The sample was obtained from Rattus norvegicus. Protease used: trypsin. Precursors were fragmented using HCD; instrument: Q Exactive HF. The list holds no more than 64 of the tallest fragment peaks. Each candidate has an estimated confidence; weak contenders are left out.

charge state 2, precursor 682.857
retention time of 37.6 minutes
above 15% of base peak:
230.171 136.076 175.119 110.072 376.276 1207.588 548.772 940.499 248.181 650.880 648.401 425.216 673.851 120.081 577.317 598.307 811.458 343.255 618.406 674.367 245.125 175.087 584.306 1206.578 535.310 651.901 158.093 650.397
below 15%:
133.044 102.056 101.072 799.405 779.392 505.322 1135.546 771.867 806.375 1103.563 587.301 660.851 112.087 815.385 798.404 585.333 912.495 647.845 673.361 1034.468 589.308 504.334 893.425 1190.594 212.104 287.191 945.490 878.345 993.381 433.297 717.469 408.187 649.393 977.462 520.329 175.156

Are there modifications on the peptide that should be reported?
Yes. To report: a TMT 6/10/11-plex tag on the N-terminus.

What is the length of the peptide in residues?
Residue count: 9.

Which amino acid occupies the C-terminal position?
The residue is arginine (R).

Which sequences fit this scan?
{"(+229.16)-GTFLYEYSR": "99%"}

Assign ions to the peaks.
- y1 +R, 175.119
- y3 +YS, 425.216
- b1 +(+229.16)-G, 287.191
- b3 +TF, 535.310
- b5 +LY, 811.458
- b6 +E, 940.499
- b7 +Y, 1103.563
- b8 +S, 1190.594
- y1-17, 158.093
- y2-17, 245.125
- y3-17, 408.187
- prec-18^2, 673.851
- imm. E, 102.056
- imm. R-17, 112.087
- imm. F, 120.081
- imm. Y, 136.076
- cleaved tag, 230.171

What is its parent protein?
Albumin (Alb, P02770), residues 352 to 360.

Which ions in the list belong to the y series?
y1 and y3.